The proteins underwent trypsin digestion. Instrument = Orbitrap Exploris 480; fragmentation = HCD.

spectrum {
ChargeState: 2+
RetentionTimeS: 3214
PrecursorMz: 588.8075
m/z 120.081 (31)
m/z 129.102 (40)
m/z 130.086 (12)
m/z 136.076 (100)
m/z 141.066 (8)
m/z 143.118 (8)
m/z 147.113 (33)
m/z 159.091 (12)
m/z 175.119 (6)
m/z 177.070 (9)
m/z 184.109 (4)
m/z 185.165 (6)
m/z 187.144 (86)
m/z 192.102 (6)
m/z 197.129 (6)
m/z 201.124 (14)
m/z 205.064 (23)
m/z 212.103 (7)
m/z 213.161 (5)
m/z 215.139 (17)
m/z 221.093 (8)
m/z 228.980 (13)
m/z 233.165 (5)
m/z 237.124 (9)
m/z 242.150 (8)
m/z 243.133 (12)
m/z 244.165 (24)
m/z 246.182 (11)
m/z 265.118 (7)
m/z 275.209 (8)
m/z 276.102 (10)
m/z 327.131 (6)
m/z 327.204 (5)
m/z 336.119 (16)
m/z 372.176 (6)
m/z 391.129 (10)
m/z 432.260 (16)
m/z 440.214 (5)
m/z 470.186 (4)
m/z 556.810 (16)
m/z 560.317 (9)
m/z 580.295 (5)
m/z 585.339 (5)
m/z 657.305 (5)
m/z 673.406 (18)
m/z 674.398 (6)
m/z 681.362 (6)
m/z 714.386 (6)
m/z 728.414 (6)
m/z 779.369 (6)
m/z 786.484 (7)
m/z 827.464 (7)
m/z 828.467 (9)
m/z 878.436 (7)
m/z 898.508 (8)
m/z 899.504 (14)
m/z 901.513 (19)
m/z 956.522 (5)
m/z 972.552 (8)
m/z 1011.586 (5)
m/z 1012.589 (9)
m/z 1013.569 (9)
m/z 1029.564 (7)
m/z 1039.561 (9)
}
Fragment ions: 147.113 = y1; 246.182 = y2; 432.260 = y3; 560.317 = y4; 673.406 = y5; 786.484 = y6; 901.513 = y7; 972.552 = y8; 1029.564 = y9; 205.064 = b2; 276.102 = b3; 391.129 = b4; 129.102 = y1-H2O; 130.086 = y1-NH3; 141.066 = b2-CH4SO; 212.103 = b3-CH4SO; 327.131 = b4-CH4SO; 440.214 = b5-CH4SO; 681.362 = b7-CH4SO; 177.070 = a2; 556.810 = precursor-CH4SO 2+; 580.295 = precursor-NH3 2+; 159.091 = imm W
Call: M[Oxidation]GAN[Deamidated]IIQWVK (high)
Chemical formula: C53H85N13O15S
Theoretical neutral mass: 1175.6009 Da
Precursor error: -0.4 ppm
Share of listed intensity explained: 36%
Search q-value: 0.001
Observed mass: 1175.600 Da